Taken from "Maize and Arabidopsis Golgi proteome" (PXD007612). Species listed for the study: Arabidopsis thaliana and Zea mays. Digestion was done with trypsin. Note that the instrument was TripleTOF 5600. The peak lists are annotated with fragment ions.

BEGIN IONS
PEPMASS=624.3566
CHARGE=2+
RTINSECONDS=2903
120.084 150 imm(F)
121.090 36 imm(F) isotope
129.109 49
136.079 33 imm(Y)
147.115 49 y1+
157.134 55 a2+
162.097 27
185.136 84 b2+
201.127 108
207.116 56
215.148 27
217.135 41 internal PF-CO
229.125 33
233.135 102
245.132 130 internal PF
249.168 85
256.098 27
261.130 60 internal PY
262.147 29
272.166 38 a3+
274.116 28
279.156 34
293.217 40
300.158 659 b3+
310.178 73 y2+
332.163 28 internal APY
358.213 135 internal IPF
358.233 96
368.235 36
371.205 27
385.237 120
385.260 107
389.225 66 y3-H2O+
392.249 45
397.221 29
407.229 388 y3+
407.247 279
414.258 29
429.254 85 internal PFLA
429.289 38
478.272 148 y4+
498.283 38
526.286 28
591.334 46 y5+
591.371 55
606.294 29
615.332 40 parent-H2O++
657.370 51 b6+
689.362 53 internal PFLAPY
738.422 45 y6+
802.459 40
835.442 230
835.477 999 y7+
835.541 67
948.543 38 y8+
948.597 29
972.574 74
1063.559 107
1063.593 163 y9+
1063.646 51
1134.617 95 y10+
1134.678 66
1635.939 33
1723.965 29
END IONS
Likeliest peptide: IADIPFLAPYK (firm)
Monoisotopic mass: 1246.6962 Da
Mass error: +2.0 ppm
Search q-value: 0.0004
Observed mass: 1246.699 Da
Order not shown by the fragments: none